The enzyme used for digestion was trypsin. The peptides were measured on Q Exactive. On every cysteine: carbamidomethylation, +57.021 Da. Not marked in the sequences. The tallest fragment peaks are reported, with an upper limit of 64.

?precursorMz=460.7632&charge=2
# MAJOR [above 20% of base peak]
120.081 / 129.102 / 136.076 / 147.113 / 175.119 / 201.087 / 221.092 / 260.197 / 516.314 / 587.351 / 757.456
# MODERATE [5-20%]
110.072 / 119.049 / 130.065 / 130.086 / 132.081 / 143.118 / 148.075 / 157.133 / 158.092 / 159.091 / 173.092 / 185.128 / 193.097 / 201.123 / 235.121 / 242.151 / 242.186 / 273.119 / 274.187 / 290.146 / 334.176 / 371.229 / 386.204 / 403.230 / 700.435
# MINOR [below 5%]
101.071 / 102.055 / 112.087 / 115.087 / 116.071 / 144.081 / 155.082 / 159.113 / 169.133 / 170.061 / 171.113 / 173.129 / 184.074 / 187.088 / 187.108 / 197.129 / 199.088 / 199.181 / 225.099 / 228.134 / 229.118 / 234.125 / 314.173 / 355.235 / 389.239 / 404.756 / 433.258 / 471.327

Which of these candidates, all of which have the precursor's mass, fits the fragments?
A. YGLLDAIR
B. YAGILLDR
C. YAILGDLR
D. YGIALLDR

YGIALLDR, choice D.

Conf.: 0.99
Assignments: imm(R-NH3) = 112.087 | imm(Y) = 136.076 | int. GI-CO = 143.118 | int. IA-CO = 157.133 | y(1)-NH3 = 158.092 | int. GI = 171.113 | y(1) = 175.119 | int. IA = 185.128 | a(2) = 193.097 | int. LD-CO = 201.123 | b(2) = 221.092 | int. LD = 229.118 | int. GIA = 242.151 | y(2)-NH3 = 273.119 | y(2) = 290.146 | b(3) = 334.176 | int. GIAL = 355.235 | y(3)-NH3 = 386.204 | y(3) = 403.230 | y(4) = 516.314 | y(5) = 587.351 | y(6) = 700.435 | y(7) = 757.456